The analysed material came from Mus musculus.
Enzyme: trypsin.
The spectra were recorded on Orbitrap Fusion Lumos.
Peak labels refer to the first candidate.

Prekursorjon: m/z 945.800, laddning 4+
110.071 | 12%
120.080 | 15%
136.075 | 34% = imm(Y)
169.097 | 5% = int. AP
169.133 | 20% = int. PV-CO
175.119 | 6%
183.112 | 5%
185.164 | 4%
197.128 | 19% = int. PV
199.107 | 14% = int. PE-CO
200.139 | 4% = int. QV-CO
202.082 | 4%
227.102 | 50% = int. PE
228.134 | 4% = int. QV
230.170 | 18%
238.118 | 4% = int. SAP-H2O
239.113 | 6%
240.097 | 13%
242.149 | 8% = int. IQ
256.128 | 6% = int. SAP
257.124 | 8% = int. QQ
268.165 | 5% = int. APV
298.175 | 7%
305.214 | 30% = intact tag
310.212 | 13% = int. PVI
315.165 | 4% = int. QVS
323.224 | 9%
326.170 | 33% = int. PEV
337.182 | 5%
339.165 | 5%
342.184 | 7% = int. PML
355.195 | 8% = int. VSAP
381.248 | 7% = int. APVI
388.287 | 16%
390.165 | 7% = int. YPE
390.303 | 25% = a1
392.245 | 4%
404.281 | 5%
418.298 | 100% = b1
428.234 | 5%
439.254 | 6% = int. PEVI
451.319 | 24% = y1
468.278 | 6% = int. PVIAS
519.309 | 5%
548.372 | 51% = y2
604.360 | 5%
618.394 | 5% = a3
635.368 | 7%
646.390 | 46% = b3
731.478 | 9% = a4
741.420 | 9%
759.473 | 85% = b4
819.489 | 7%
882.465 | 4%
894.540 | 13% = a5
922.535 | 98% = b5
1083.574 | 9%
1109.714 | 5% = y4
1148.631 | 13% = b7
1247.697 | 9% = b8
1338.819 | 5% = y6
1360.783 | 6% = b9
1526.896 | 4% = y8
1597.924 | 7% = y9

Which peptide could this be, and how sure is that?
[TMTpro]-LPMLYPEVIQQVSAPVIASTTQEK[TMTpro]PK[TMTpro]
Chance of being right: 0.99